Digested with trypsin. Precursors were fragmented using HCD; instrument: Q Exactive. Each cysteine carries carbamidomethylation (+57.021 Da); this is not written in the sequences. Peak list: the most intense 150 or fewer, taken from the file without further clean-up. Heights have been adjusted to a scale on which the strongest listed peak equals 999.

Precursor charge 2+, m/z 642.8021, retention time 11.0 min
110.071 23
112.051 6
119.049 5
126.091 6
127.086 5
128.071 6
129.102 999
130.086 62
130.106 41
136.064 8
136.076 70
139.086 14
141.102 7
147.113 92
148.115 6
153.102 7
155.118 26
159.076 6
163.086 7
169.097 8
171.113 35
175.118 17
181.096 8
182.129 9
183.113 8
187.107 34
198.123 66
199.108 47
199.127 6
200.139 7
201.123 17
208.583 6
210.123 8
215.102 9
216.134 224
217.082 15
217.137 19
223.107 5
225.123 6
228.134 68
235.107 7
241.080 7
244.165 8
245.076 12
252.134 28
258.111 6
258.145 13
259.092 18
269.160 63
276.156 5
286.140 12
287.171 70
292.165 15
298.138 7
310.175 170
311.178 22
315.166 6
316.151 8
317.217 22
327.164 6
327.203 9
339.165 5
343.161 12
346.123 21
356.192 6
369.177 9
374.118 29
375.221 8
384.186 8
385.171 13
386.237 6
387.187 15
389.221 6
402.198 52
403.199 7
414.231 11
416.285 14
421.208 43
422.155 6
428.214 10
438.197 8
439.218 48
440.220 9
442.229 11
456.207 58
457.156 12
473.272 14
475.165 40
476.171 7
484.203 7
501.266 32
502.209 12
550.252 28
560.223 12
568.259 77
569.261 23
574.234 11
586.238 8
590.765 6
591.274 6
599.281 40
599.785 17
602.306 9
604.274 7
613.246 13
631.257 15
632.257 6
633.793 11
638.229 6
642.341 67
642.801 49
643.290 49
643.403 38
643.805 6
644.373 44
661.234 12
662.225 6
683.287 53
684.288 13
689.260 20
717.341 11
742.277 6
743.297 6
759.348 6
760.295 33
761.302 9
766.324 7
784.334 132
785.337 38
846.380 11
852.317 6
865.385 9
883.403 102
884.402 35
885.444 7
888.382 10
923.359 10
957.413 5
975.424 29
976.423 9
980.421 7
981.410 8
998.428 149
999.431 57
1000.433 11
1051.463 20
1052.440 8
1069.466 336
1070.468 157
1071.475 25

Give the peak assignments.
129.10 y1-H2O+, 130.09 y1-NH3+, 130.11 y1-H2O+ isotope, 136.08 immonium Y, 147.11 y1+, 148.12 y1+ isotope, 183.11 VT-H2O internal, 187.11 DV-CO internal, 198.12 b2-H2O+, 199.11 b2-NH3+, 199.13 b2-H2O+ isotope, 200.14 KA internal, 201.12 VT internal, 215.10 DV internal, 216.13 b2+, 217.08 TD internal, 217.14 b2+ isotope, 241.08 EE-H2O internal, 245.08 DE internal, 259.09 EE internal, 269.16 b3-H2O+, 286.14 ADV internal, 287.17 b3+, 292.17 y2-H2O+, 298.14 DVT-H2O internal, 310.18 y2+, 311.18 y2+ isotope, 315.17 KAD internal, 316.15 DVT internal, 346.12 TDE internal, 374.12 DEE internal, 384.19 b4-H2O+, 385.17 b4-NH3+, 387.19 ADVT internal, 402.20 b4+, 403.20 b4+ isotope, 414.23 KADV internal, 421.21 y3-H2O+, 422.16 EEY internal, 439.22 y3+, 440.22 y3+ isotope, 473.27 a5+, 475.17 TDEE internal, 476.17 TDEE internal isotope, 501.27 b5+, 550.25 y4-H2O+, 568.26 y4+, 569.26 y4+ isotope, 590.77 y10-NH3++, 599.28 y10++, 599.79 y10++ isotope, 633.79 precursor-H2O++, 642.80 precursor++, 683.29 y5+, 684.29 y5+ isotope, 717.34 b7+, 766.32 y6-H2O+, 784.33 y6+, 785.34 y6+ isotope, 846.38 b8+, 865.39 y7-H2O+, 883.40 y7+, 884.40 y7+ isotope, 957.41 b9-H2O+, 975.42 b9+, 976.42 b9+ isotope, 980.42 y8-H2O+, 981.41 y8-NH3+, 998.43 y8+, 999.43 y8+ isotope, 1000.43 y8+ 2nd isotope, 1051.46 y9-H2O+, 1052.44 y9-NH3+, 1069.47 y9+, 1070.47 y9+ isotope, 1071.48 y9+ 2nd isotope

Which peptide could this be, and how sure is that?
* SKADVTDEEYK - 0.99